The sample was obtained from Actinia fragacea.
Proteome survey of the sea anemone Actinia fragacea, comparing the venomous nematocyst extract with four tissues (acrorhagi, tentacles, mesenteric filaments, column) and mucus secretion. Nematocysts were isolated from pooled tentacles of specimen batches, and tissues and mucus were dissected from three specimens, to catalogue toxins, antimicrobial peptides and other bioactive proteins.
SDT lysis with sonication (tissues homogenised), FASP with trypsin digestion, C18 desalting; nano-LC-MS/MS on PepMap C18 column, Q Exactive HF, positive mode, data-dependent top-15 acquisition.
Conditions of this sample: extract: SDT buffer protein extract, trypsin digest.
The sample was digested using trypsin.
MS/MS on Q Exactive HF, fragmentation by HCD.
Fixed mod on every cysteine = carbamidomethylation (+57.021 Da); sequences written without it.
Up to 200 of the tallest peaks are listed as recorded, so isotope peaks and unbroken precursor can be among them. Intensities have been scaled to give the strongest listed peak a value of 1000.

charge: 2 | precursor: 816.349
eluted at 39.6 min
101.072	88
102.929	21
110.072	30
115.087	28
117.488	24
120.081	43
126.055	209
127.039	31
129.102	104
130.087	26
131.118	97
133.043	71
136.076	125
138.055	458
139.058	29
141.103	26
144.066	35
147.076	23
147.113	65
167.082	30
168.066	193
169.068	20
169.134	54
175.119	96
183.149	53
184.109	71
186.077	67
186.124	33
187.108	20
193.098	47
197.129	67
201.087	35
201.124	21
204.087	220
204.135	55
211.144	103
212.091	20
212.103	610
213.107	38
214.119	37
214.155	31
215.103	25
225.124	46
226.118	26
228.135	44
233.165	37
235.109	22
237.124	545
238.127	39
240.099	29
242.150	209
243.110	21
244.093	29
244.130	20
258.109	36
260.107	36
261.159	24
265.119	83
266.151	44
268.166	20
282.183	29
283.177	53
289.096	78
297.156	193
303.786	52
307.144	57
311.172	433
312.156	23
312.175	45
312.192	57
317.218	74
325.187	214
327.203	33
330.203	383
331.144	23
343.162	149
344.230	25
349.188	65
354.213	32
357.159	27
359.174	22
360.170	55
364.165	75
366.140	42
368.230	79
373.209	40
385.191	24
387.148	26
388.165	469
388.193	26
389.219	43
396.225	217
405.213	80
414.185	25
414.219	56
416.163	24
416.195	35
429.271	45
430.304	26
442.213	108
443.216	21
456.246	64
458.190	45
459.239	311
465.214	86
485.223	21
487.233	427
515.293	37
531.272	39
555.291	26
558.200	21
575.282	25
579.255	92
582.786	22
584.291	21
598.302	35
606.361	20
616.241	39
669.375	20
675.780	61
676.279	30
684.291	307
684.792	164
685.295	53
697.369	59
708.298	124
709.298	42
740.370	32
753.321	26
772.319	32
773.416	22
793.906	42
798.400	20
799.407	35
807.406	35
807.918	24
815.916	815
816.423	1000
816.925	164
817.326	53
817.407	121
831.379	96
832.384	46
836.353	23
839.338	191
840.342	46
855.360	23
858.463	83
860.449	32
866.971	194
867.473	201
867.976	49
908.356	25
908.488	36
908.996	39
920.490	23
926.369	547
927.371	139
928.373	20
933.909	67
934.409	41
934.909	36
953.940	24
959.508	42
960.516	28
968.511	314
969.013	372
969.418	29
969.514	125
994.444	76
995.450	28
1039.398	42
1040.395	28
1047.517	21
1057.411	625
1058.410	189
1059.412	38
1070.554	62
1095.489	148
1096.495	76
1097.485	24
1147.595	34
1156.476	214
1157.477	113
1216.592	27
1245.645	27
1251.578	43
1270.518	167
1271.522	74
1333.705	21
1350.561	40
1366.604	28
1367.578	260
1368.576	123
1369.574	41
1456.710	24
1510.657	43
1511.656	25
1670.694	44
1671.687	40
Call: TYPNVMSM[Oxidation]E[Methyl]NAGCK (very likely)
Formula: C66H106N18O24S3
Calculated mass: 1630.6789 Da
Residues the ladder does not order: T1-Y2, M8-A11
Peak assignments: y1 147.11; y2 307.14; y3 364.17; y7 839.34; y8 926.37; y9 1057.41; y10 1156.48; y11 1270.52; y12 1367.58; y12^2 684.29; b2 265.12; b5 575.28; y1-H2O 129.10; y1-NH3 130.09; y8-H2O 908.36; y9-H2O 1039.40; y12-NH3^2 675.78; a2 237.12; int(NAG) 243.11; int(AGC) 289.10; int(PNV) 311.17; int(PNVM) 442.21; int(PNVMSM[Oxidation]) 676.28; C(cam) immonium 133.04; Y immonium 136.08; a2 13C 238.13; int(PNV) 13C 312.18; int(PNVM) 13C 443.22; y12^2 13C 684.79; y12^2 13C2 685.30; y7 13C 840.34; y8 13C 927.37; y8 13C2 928.37; y9-H2O 13C 1040.40; y9 13C 1058.41; y9 13C2 1059.41; y10 13C 1157.48; y11 13C 1271.52; y12 13C 1368.58; y12 13C2 1369.57